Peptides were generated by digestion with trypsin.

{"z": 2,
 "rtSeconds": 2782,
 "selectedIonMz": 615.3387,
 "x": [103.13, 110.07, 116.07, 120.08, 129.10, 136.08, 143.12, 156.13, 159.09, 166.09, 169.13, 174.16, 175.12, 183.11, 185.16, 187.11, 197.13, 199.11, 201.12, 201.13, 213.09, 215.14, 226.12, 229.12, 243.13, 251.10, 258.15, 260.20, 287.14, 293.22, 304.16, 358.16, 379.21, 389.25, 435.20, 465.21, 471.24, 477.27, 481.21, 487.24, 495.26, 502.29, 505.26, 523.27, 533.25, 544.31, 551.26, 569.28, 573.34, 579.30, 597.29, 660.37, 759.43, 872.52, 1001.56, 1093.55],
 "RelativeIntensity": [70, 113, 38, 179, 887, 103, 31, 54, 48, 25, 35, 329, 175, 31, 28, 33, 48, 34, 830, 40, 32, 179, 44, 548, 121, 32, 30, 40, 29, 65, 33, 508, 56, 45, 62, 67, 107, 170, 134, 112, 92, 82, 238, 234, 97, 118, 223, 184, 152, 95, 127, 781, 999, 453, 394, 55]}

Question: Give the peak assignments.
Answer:
175.12,y1
304.16,y2
502.29,y4
573.34,y5
660.37,y6
759.43,y7
872.52,y8
1001.56,y9
229.12,b2
358.16,b3
471.24,b4
287.14,y2-NH3
201.12,a2
187.11,VS internal
215.14,IE-CO internal
243.13,IE internal
258.15,VSA internal

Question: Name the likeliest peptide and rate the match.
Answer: DIEIVSAVVER - 99%

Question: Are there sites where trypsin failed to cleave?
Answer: No missed cleavages.

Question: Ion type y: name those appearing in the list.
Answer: y1, y2, y4, y5, y6, y7, y8 and y9.

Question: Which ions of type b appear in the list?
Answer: b2, b3 and b4.